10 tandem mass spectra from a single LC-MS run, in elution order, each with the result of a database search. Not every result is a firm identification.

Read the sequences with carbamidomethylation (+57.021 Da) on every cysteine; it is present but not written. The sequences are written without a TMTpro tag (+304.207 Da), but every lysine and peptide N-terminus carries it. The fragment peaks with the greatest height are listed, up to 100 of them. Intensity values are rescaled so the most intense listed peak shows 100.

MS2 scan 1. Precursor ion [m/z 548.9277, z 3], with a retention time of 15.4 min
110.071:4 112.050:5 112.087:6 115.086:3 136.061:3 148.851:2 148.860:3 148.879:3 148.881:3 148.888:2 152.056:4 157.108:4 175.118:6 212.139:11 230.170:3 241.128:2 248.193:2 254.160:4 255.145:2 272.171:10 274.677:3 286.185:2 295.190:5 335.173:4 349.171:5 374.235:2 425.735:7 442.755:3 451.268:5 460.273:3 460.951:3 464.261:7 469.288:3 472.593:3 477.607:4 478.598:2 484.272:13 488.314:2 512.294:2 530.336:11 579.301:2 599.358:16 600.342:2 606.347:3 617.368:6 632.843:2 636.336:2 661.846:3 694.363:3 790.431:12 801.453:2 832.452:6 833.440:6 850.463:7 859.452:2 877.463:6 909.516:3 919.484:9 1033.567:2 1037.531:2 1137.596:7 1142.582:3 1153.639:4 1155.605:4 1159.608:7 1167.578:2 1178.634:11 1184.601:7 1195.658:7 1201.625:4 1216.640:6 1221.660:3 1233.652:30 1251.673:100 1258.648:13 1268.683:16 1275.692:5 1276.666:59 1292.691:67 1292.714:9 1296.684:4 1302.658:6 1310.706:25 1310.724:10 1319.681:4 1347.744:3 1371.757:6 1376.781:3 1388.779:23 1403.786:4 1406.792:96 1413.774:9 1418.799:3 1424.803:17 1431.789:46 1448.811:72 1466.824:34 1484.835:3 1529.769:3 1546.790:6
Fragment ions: y1 +R at 175.118 | y2 +P at 272.171 | y7 at 850.463 | y7(2+) at 425.735 | y1-H2O at 157.108 | y2-H2O at 254.160 | y2-NH3 at 255.145 | y4-NH3 at 512.294 | y7-H2O at 832.452 | y7-NH3 at 833.440 | y8-H3PO4 at 919.484 | b2-H3PO4 at 530.336 | b3-H3PO4(2+) at 349.171 | imm(H) at 110.071 | imm(R-NH3) at 112.087
Candidate sequences:
- S[Phospho]RS[Phospho]PSHTRPR [90%]
Mods: phosphorylation on S1 and phosphorylation on S3; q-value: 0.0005; Stretches of unproven order: S1-S3, P4-R8

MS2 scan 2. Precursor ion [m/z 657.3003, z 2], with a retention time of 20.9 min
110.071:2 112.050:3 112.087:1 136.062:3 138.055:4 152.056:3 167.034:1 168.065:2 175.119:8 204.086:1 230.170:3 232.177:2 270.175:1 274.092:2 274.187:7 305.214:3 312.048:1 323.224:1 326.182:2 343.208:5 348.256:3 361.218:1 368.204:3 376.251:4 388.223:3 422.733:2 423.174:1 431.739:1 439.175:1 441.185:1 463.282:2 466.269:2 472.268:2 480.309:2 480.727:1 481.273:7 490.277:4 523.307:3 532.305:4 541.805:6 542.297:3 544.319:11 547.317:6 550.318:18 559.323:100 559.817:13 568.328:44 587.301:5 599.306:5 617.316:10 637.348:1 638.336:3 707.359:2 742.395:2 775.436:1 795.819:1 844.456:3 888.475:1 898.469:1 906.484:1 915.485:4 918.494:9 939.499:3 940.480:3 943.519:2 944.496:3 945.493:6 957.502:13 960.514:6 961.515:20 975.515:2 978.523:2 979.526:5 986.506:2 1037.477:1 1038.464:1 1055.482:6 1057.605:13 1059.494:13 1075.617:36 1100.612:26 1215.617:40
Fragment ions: y1 +R at 175.119 | y2 +V at 274.187 | y3 +S[Phospho] at 441.185 | b1 +A at 376.251 | b2 +S at 463.282 | b3 +S at 550.318 | y3-H3PO4 at 343.208 | y3-H2O at 423.174 | b3-H2O at 532.305 | b5-H3PO4 at 775.436 | b5-H3PO4(2+) at 388.223 | a1 at 348.256 | imm(R-NH3) at 112.087 | whole tag at 305.214
Candidate sequences:
- ASSS[Phospho]RS[Phospho]VR [60%]
- ASS[Phospho]SRS[Phospho]VR [25%]

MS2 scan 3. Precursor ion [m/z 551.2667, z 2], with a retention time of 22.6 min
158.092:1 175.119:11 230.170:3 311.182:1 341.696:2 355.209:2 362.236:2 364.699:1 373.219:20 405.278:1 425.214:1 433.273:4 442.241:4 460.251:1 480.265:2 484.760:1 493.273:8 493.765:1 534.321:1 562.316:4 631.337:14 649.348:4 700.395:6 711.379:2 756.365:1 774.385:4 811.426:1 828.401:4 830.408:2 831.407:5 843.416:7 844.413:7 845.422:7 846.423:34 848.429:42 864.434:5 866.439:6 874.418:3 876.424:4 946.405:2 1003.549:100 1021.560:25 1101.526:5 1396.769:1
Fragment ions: y1 +R at 175.119 | y3 +PT at 373.219 | b1 +G at 362.236 | b2 +A at 433.273 | b3 +E at 562.316 | y1-NH3 at 158.092 | y3-H2O at 355.209 | y4-H3PO4 at 442.241 | b4-H3PO4 at 631.337 | a2 at 405.278 | a3 at 534.321 | p at 1101.526
Candidate sequences:
- GAES[Phospho]PTR [99%]
Mods: phosphorylation on S4; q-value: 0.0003; Stretches of unproven order: P5-T6

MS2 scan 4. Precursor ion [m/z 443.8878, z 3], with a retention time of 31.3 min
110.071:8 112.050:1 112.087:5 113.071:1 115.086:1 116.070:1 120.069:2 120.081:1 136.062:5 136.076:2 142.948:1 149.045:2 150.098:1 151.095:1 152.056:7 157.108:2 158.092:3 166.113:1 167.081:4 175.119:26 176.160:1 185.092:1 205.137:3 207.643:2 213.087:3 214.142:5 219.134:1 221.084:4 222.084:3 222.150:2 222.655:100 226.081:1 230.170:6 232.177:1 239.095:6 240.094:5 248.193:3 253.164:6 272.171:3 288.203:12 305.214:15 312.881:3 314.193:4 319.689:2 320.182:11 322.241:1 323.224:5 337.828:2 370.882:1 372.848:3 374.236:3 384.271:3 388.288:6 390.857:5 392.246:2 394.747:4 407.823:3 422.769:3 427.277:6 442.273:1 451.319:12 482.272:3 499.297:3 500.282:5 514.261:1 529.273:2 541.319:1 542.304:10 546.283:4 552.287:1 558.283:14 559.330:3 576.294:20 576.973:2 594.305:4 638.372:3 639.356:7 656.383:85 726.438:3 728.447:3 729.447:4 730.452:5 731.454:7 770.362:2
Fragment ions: y1 +R at 175.119 | y2(2+) +R at 166.113 | y3(2+) +L at 222.655 | y4 +D at 559.330 | y5 +P at 656.383 | b1 +S at 392.246 | y1-H2O at 157.108 | y1-NH3 at 158.092 | y2-NH3 at 314.193 | y3-NH3 at 427.277 | y3-NH3(2+) at 214.142 | y4-H2O at 541.319 | y4-NH3 at 542.304 | y5-H2O at 638.372 | y5-NH3 at 639.356 | y5-H2O(2+) at 319.689 | y5-NH3(2+) at 320.182 | b3-H3PO4 at 576.294 | int. DP-CO at 185.092 | int. DP at 213.087 | int. PDLR at 482.272 | imm(R-NH3) at 112.087 | whole tag at 305.214
Candidate sequences:
- SS[Phospho]DPDLRR [90%]
- S[Phospho]SDPDLRR [5%]
Mods: phosphorylation on S2; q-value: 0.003; Stretches of unproven order: S2-D3

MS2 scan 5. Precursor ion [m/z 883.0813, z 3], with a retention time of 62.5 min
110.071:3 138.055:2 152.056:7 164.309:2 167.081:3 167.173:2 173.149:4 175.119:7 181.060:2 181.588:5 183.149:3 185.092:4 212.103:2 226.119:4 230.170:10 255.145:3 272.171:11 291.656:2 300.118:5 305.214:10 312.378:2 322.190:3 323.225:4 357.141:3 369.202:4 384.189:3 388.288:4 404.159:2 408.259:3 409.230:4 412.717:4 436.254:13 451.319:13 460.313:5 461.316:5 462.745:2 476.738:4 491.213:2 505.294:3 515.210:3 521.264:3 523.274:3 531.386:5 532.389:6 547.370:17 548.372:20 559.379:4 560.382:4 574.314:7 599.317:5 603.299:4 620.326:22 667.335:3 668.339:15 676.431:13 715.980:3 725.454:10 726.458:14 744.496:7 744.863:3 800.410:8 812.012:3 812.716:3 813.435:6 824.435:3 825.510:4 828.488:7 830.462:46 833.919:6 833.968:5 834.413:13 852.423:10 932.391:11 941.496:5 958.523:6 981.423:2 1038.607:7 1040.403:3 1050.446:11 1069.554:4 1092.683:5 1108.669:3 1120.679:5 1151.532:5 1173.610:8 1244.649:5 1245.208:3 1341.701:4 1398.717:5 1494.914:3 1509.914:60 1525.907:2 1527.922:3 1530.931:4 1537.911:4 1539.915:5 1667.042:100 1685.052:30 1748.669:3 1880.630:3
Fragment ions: y1 +R at 175.119 | y2 +P at 272.171 | y3 +H at 409.230 | y4 +N at 523.274 | y5 +P at 620.326 | y7 +PL at 830.462 | y8 +Q at 958.523 | y10 +SQ at 1173.610 | y11 +A at 1244.649 | y12 +P at 1341.701 | y13 +G at 1398.717 | b1 +M at 436.254 | b2 +Y at 599.317 | y2-NH3 at 255.145 | y5-NH3 at 603.299 | y7-NH3 at 813.435 | y8-NH3 at 941.496 | y9-NH3 at 1069.554 | b3-H3PO4 at 668.339 | b5-H3PO4 at 852.423 | b5-H2O at 932.391 | b8-H3PO4 at 1151.532 | a1 at 408.259 | int. GPA at 226.119 | int. PSD at 300.118 | int. PSDG at 357.141 | int. PASQ at 384.189 | imm(H) at 110.071 | whole tag at 305.214
Candidate sequences:
- MYS[Phospho]PSPSDGPASQQPLPNHPR [95%]
Mods: phosphorylation on S3; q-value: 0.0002; Stretches of unproven order: S3-D8, S12-Q13, P15-L16

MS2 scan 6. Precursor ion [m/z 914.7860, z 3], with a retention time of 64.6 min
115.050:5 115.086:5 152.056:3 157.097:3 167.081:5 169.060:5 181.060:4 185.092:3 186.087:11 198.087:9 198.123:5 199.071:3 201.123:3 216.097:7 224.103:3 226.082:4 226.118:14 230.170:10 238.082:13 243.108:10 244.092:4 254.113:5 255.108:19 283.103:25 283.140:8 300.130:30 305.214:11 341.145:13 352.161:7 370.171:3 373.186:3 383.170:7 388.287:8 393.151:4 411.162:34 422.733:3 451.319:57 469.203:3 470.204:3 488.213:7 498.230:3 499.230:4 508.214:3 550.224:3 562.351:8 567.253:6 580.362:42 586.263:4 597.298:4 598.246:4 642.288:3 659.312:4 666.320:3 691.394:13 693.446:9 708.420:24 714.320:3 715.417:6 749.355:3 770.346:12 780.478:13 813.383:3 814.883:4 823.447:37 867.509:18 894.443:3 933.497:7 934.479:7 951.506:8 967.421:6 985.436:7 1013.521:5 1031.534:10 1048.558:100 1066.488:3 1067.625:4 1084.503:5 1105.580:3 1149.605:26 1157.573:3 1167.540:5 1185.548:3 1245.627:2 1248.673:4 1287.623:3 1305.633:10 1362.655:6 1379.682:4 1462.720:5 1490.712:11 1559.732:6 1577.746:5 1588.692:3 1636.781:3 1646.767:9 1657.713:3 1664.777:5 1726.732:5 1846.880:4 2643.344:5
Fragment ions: y1 +K at 451.319 | y2 +E at 580.362 | y3 +L at 693.446 | y4 +S at 780.478 | y5 +S at 867.509 | y7 +SL at 1067.625 | b12 at 1588.692 | y2-H2O at 562.351 | b4-H2O at 715.417 | b5-H2O(2+) at 422.733 | b10-H3PO4 at 1305.633 | b11-H3PO4 at 1362.655 | b12-H3PO4 at 1490.712 | b13-H3PO4 at 1577.746 | b13-H2O at 1657.713 | b14-H3PO4 at 1664.777 | whole tag at 305.214
Candidate sequences:
- RANSEASS[Phospho]SEGQSSLSSLEK [30%]
- RANSEAS[Phospho]SSEGQSSLSSLEK [30%]
- RANSEASSS[Phospho]EGQSSLSSLEK [25%]
- RANS[Phospho]EASSSEGQSSLSSLEK [15%]

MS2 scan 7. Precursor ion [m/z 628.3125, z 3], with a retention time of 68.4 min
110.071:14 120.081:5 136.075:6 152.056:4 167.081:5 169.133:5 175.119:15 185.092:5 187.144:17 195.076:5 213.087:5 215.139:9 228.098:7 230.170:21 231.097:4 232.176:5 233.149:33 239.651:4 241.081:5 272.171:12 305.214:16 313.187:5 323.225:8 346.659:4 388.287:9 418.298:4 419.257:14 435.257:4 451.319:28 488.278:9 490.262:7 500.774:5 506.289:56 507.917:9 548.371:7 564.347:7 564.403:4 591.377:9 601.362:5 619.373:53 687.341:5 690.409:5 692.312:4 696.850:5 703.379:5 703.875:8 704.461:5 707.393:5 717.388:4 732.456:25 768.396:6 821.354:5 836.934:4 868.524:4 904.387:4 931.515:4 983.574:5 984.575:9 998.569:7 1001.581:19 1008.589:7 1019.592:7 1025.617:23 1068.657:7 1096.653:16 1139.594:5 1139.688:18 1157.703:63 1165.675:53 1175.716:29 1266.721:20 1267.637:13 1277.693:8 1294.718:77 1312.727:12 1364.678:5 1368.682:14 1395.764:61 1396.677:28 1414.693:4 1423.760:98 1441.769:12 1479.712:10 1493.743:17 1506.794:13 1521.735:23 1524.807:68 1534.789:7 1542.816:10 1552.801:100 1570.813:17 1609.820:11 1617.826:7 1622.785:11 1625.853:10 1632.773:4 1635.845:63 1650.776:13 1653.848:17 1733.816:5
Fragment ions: y2 +TI at 233.149 | b1 +N at 419.257 | b2 +S at 506.289 | b3 +L at 619.373 | b4 +L at 732.456 | b5(2+) +H at 435.257 | b6 +R at 1025.617 | b7 +A at 1096.653 | b9(2+) +S[Phospho]E at 696.850 | b10 +E at 1521.735 | b11 +E at 1650.776 | y2-H2O at 215.139 | b2-H2O at 488.278 | b3-H2O at 601.362 | b6-NH3 at 1008.589 | b8-H3PO4 at 1165.675 | b9-H3PO4 at 1294.718 | b10-H3PO4 at 1423.760 | b11-H3PO4 at 1552.801 | b11-H2O at 1632.773 | b12-H3PO4 at 1653.848 | b12-H2O at 1733.816 | a3 at 591.377 | a4 at 704.461 | a7 at 1068.657 | a10 at 1493.743 | a11 at 1622.785 | int. ET-H2O at 213.087 | int. ET at 231.097 | imm(H) at 110.071 | whole tag at 305.214
Candidate sequences:
- NSLLHRAS[Phospho]EEETI [99%]
Mods: phosphorylation on S8; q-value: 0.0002; Stretches of unproven order: S8-E9, T12-I13

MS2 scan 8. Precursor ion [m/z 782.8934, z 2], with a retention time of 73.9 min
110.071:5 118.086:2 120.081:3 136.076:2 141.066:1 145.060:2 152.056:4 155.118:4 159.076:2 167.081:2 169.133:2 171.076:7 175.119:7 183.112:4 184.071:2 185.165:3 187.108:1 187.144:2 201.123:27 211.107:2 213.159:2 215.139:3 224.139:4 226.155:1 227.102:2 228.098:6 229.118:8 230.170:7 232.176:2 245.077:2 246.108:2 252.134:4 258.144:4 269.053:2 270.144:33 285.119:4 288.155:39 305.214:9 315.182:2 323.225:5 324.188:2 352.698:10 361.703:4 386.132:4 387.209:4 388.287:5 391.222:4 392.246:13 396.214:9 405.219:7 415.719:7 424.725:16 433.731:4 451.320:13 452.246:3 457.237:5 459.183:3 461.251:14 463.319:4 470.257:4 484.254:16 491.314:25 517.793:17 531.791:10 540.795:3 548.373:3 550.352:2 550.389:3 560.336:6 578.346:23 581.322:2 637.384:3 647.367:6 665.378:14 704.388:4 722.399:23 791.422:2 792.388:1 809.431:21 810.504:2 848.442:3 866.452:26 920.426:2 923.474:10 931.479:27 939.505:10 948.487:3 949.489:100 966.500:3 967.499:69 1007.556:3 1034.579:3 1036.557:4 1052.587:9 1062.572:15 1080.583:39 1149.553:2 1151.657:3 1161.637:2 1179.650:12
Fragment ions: y1 +V at 118.086 | y3 +ST[Phospho] at 386.132 | b1 +S at 392.246 | b2 +V at 491.314 | b3 +S at 578.346 | b4 +S at 665.378 | b5 +G at 722.399 | b6 +S at 809.431 | b7 +G at 866.452 | b8 +T at 967.499 | b9 +L at 1080.583 | b10 +V at 1179.650 | y2-H3PO4 at 201.123 | y3-H3PO4 at 288.155 | b3-H2O at 560.336 | b4-H2O at 647.367 | b5-H2O at 704.388 | b6-H2O at 791.422 | b7-H2O at 848.442 | b8-H2O at 949.489 | b9-H2O at 1062.572 | b10-H2O at 1161.637 | a2 at 463.319 | a3 at 550.352 | a4 at 637.384 | a8 at 939.505 | a9 at 1052.587 | a10 at 1151.657 | int. GT-H2O at 141.066 | int. SG at 145.060 | int. GT at 159.076 | int. LV-CO at 185.165 | int. VS at 187.108 | int. TL-CO at 187.144 | int. LV at 213.159 | int. TL at 215.139 | int. SGT-H2O at 228.098 | int. SGT at 246.108 | int. ST[Phospho] at 269.053 | whole tag at 305.214
Candidate sequences:
- SVSSGSGTLVST[Phospho]V [85%]
- SVSSGSGTLVS[Phospho]TV [15%]
Mods: phosphorylation on T12; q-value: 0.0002; Stretches of unproven order: S11-T12

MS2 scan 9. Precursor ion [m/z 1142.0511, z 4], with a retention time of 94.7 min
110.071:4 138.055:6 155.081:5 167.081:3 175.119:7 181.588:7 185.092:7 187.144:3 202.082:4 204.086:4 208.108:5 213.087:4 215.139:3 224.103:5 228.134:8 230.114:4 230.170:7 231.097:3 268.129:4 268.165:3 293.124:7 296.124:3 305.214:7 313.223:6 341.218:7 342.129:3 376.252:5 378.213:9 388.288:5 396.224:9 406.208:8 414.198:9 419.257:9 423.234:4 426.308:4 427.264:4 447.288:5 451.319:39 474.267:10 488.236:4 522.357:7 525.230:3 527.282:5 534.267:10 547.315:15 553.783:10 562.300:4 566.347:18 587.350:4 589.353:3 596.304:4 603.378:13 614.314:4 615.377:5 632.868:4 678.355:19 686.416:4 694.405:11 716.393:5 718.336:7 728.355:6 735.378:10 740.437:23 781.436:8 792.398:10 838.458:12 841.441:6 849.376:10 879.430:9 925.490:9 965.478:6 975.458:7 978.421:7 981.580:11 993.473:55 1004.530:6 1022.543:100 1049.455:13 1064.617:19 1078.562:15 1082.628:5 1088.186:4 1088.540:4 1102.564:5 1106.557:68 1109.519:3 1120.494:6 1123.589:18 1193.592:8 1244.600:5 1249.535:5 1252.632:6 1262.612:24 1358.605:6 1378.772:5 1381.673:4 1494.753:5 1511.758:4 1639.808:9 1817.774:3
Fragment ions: y1 +K at 451.319 | y2 +D at 566.347 | y3 +Q at 694.405 | y4 +S at 781.436 | y5 +G at 838.458 | y6 +S at 925.490 | y7 +P at 1022.543 | y8 +T at 1123.589 | y8(2+) at 562.300 | y9 +E at 1252.632 | y10 +E at 1381.673 | y11 +L at 1494.753 | b1 +N at 419.257 | b2 +Q at 547.315 | b3 +M at 678.355 | b4 +G at 735.378 | b5 +G at 792.398 | b6 +S at 879.430 | b7 +N at 993.473 | b8 +I at 1106.557 | b9 +S at 1193.592 | y7-H2O at 1004.530 | y8-NH3(2+) at 553.783 | b7-H2O at 975.458 | b8-H2O at 1088.540 | b10-H3PO4 at 1262.612 | a7 at 965.478 | a8 at 1078.562 | int. PG at 155.081 | int. PS-H2O at 167.081 | int. PS at 185.092 | int. TL-CO at 187.144 | int. SN at 202.082 | int. TE-H2O at 213.087 | int. TL at 215.139 | int. NI at 228.134 | int. TQ at 230.114 | int. TE at 231.097 | int. PGL at 268.165 | int. PGLQ at 396.224 | int. QPST at 414.198 | int. PSTQL at 527.282 | int. PSTQLS at 614.314 | whole tag at 305.214
Candidate sequences:
- NQMGGSNISS[Phospho]PGLQPSTQLSNLGSTETLEETPSGSQDK [70%]
- NQMGGSNISSPGLQPS[Phospho]TQLSNLGSTETLEETPSGSQDK [5%]
- NQMGGSNISSPGLQPSTQLS[Phospho]NLGSTETLEETPSGSQDK [5%]
- NQMGGSNISSPGLQPSTQLSNLGS[Phospho]TETLEETPSGSQDK [5%]

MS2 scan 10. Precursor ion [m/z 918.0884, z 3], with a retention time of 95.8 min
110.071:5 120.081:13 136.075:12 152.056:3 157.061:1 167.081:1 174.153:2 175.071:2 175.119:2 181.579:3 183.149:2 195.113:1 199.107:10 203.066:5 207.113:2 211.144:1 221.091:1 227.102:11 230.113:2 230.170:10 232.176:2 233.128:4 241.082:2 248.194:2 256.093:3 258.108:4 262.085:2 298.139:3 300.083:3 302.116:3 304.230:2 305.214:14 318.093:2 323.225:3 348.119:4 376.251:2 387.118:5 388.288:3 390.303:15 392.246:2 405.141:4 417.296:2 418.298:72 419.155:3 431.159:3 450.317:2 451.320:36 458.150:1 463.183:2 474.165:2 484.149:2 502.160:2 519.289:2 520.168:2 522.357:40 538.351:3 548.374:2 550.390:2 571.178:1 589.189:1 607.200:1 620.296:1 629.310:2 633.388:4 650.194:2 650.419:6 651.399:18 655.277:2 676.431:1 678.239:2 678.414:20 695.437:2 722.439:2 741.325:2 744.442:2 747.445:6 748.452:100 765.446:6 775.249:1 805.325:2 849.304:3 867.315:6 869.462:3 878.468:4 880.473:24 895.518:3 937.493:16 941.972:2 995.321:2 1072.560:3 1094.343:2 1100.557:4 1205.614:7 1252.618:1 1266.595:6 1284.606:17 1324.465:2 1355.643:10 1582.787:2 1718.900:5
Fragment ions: y1 +K at 451.320 | y2 +A at 522.357 | y3 +E at 651.399 | y4 +P at 748.452 | y5 +F at 895.518 | b1 +L at 418.298 | b3 +PY at 678.414 | b4 +S at 765.446 | b5 +D at 880.473 | b6 +G at 937.493 | b7 +Y at 1100.557 | y3-H2O at 633.388 | b9-H3PO4 at 1284.606 | b10-H3PO4 at 1355.643 | a1 at 390.303 | a3 at 650.419 | a7 at 1072.560 | int. SD-CO at 175.071 | int. PE-CO at 199.107 | int. SD at 203.066 | int. GY at 221.091 | int. PE at 227.102 | int. PEA at 298.139 | int. SDD-H2O at 300.083 | int. SDD at 318.093 | int. PYSD at 463.183 | imm(F) at 120.081 | imm(Y) at 136.075 | whole tag at 305.214
Candidate sequences:
- LPYSDGYS[Phospho]DASDDSFPEAK [90%]
Mods: phosphorylation on S8; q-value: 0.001; Stretches of unproven order: P2-Y3, S8-S14

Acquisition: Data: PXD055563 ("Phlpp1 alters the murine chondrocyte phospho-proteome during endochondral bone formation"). The sample was obtained from Mus musculus. Experimental condition: material: chondrocytes; extract: phosphopeptide enriched (Fe-NTA); fraction: 04. Digestion enzyme: trypsin. The mass spectrometer used for acquisition was Orbitrap Fusion Lumos.